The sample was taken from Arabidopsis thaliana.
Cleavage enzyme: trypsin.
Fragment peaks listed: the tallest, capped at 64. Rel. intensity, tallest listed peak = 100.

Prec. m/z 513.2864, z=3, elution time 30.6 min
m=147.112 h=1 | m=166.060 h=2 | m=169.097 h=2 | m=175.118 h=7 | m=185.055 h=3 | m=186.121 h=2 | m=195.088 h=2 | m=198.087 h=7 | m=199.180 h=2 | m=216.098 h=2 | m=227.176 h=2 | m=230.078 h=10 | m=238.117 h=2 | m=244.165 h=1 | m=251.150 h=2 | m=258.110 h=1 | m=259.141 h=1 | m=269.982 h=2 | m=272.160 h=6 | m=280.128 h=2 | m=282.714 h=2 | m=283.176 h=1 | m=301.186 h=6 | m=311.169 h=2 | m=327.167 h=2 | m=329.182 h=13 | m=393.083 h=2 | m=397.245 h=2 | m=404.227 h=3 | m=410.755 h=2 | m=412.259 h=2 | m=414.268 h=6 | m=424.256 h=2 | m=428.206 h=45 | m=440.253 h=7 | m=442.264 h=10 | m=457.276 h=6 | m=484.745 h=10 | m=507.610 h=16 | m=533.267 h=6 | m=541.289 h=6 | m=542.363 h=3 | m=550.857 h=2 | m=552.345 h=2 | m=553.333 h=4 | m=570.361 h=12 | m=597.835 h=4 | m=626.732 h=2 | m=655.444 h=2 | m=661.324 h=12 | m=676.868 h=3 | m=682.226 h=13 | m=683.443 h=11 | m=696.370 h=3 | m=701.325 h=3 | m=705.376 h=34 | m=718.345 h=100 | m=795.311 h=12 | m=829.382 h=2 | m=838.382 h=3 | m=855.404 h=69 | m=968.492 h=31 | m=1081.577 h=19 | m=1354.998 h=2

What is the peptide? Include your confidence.
KGSAILIHGQEQTR 0.99

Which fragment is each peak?
y6 = 718.345; y7 = 855.404; y7^2 = 428.206; y13^2 = 705.376; y8 = 968.492; y9 = 1081.577; precursor-NH3^3 = 507.610; internal GSAI = 329.182; y5 = 661.324; b6 = 570.361; b7 = 683.443; y8^2 = 484.745; internal GSA-H2O = 198.087; y1 = 175.118; b5-NH3 = 440.253; y4 = 533.267; internal SAI = 272.160; y9^2 = 541.289; b5 = 457.276; b6-NH3 = 553.333; y10^2 = 597.835; y6-NH3 = 701.325; y3 = 404.227; y13-H2O^2 = 696.370; y7-NH3 = 838.382; y12^2 = 676.868; a6 = 542.363; internal HG = 195.088; internal GSA = 216.098; a7 = 655.444; b8^2 = 410.755; b2 = 186.121; b4-NH3 = 327.167; b6-H2O = 552.345; internal IH = 251.150; b2-NH3 = 169.097; internal IL = 227.176; internal IL-CO = 199.180; y2-NH3 = 259.141; internal QE = 258.110

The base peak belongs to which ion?
The ion at m/z 718.345 is y6, corresponding to the last 6 residues (GQEQTR), charge 1+.

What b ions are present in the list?
b2, b5, b6, b7 and b8.

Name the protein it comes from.
RNA helicase (AT9943_LOCUS11748, A0A5S9XEJ1), residues 457 to 470 (other genes whose proteins hold it: 1).

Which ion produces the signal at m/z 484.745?
That peak, m/z 484.745, is y8^2: the last 8 residues (IHGQEQTR), charge 2+.